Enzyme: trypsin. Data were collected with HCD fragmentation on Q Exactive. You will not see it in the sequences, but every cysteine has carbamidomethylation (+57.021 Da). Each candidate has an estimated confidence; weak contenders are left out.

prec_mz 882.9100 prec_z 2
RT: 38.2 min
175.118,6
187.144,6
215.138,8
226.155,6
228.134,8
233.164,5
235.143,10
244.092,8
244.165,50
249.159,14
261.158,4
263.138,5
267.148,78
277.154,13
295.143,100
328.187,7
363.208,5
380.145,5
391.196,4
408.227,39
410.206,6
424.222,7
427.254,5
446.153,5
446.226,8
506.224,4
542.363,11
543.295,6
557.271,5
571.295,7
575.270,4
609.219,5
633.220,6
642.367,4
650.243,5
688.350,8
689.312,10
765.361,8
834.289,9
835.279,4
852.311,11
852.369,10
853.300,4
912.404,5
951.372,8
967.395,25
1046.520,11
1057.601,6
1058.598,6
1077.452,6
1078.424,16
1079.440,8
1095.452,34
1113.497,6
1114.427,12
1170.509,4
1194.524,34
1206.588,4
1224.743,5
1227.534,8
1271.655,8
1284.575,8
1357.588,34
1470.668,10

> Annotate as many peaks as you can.
244.165 = y2, 446.226 = y4, 575.270 = y5, 689.312 = y6, 852.369 = y7, 967.395 = y8, 1095.452 = y9, 1194.524 = y10, 1357.588 = y11, 1470.668 = y12, 295.143 = b2, 408.227 = b3, 571.295 = b4, 226.155 = y2-H2O, 1077.452 = y9-H2O, 1078.424 = y9-NH3, 267.148 = a2, 543.295 = a4, 228.134 = internal VQ, 233.164 = internal FI-CO, 235.143 = internal YV-CO, 244.092 = internal QD, 249.159 = internal IY-CO, 261.158 = internal FI, 263.138 = internal YV, 277.154 = internal IY, 391.196 = internal YVQ, 424.222 = internal FIY, 446.153 = internal NESD, 506.224 = internal YVQD

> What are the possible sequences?
FFIYVQDYNESDPK - 99%

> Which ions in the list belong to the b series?
b2, b3 and b4.

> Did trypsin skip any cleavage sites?
No missed sites.

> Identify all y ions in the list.
y2, y4, y5, y6, y7, y8, y9, y10, y11 and y12.